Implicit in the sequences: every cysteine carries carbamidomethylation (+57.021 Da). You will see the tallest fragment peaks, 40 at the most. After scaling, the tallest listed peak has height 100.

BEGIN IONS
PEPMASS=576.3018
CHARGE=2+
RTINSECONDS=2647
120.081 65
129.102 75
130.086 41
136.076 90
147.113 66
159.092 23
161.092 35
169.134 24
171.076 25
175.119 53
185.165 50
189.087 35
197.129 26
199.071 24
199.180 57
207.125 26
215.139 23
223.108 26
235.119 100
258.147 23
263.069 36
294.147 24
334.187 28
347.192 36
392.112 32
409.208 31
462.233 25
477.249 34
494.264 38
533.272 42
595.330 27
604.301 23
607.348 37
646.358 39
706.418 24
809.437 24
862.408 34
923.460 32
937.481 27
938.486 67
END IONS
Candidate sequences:
1) TSEQVLSLM(+15.99)K - 0.99
Calculated mass: 1150.5904 Da
Explained intensity: 26%
Bonds covered: 6 of 9
Precursor neutral mass: 1150.589 Da
Order not fixed by the main ion series: T1-S2, E3-Q4, S7-L8
Fragment annotation: 129.102 -> y1-H2O | 130.086 -> y1-NH3 | 147.113 -> y1 | 161.092 -> a2 | 171.076 -> b2-H2O | 189.087 -> b2 | 294.147 -> y2 | 494.264 -> y4 | 607.348 -> y5 | 706.418 -> y6

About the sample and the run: The sample: organism: Metallosphaera javensis and Candidatus Micrarchaeota ARM-1; material: whole cells; treatment: co-culture with symbiont ARM-1. Protease for the digest: trypsin. Tandem mass spectra were obtained on Orbitrap Exploris 480 by means of HCD fragmentation.